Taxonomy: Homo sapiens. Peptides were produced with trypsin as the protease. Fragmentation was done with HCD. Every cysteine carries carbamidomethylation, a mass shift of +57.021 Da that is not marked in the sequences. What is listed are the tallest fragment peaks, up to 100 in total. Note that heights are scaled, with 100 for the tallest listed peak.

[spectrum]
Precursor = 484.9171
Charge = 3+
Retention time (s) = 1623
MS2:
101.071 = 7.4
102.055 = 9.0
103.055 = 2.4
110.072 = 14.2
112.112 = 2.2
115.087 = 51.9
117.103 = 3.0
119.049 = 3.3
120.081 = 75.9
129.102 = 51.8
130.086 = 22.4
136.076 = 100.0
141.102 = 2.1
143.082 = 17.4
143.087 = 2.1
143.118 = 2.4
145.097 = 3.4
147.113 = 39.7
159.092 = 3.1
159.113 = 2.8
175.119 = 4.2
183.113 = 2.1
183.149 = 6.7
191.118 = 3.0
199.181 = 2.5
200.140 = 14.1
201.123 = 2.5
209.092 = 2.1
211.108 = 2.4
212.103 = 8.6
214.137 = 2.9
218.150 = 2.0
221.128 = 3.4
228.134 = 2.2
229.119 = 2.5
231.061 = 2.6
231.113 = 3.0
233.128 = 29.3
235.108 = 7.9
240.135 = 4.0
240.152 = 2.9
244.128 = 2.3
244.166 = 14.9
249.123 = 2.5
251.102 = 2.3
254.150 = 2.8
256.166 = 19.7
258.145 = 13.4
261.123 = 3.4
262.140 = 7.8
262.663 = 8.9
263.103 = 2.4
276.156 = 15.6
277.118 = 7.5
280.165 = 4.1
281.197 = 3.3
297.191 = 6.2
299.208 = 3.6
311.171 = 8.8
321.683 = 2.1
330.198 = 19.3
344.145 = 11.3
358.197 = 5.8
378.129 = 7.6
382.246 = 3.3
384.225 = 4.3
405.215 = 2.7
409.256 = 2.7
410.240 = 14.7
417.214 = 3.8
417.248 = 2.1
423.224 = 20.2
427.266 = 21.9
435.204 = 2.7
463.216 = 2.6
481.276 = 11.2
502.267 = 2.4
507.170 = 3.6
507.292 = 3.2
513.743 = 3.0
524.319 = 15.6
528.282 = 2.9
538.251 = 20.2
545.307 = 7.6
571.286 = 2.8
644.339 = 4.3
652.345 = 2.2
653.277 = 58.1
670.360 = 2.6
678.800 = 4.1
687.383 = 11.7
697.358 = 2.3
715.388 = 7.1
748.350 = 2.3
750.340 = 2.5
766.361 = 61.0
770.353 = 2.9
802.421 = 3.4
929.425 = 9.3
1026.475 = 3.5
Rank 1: AKVQPYLDDFQ(deam)K [0.99]
PTMs: deamidation on Q11
Formula: C67H101N15O21
Calculated mass: 1451.7296 Da
Precursor mass error: -0.1 ppm
Bond coverage: 10 of 11
From protein: Apolipoprotein A-I (APOA1, P02647)
Protein positions: 119-130
Order not fixed by the main ion series: A1-K2
Ions assigned:
136.076,Imm-Y
120.081,Imm-F
766.361,y6
653.277,y5
129.102,y1-18
147.113,y1
233.128,int. PY-28
130.086,y1-17
427.266,b4
423.224,y3
538.251,y4
276.156,y2
524.319,b5
410.240,b4-17
200.140,b2
258.145,y2-18
687.383,b6
344.145,int. LDD
929.425,y7
262.663,b5(2+)
235.108,int. DF-28
378.129,int. DDF
277.118,int. FQ(deam)
101.071,Imm-Q
299.208,b3
507.170,int. DDFQ(deam)
1026.475,y8
261.123,int. PY
281.197,b3-18
507.292,b5-17
513.743,y8(2+)
214.137,b4(2+)
254.150,b5-17(2+)
405.215,y3-18
409.256,b4-18
231.061,int. DD
670.360,b6-17
249.123,int. FQ(deam)-28
201.123,int. LD-28
229.119,int. LD
502.267,int. QPYL
263.103,int. DF
748.350,y6-18
228.134,int. VQ
141.102,b3-18(2+)
183.113,b2-17